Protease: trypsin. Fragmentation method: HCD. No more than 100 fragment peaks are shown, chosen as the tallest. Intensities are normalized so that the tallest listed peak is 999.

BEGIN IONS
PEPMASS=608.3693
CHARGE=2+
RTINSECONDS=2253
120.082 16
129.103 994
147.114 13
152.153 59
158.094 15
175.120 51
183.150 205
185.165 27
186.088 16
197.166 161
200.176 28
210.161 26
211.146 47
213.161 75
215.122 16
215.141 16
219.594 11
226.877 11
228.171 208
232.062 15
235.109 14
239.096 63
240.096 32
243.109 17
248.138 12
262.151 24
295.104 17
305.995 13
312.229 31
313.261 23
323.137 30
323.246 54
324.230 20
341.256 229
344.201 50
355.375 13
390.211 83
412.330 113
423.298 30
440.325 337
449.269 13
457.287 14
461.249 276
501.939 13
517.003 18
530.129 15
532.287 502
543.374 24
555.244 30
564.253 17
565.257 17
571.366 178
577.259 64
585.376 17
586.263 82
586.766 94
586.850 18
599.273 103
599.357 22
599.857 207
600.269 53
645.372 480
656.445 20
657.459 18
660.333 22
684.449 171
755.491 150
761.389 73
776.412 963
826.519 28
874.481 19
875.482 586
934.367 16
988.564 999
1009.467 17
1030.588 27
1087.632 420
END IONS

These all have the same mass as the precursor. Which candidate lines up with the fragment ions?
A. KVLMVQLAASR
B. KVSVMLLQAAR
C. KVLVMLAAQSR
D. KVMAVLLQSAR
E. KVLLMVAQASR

Final answer: C, KVLVMLAAQSR.

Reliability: near certain
Fragment matches:
175.120	y1
262.151	y2
390.211	y3
461.249	y4
532.287	y5
645.372	y6
776.412	y7
875.482	y8
988.564	y9
1087.632	y10
228.171	b2
341.256	b3
440.325	b4
571.366	b5
684.449	b6
755.491	b7
826.519	b8
158.094	y1-NH3
210.161	b2-H2O
211.146	b2-NH3
323.246	b3-H2O
324.230	b3-NH3
423.298	b4-NH3
200.176	a2
313.261	a3
412.330	a4
543.374	a5
599.357	parent-H2O++
599.857	parent-NH3++
185.165	int VL-CO
213.161	int VL
312.229	int VLV
344.201	int LVM
457.287	int LVML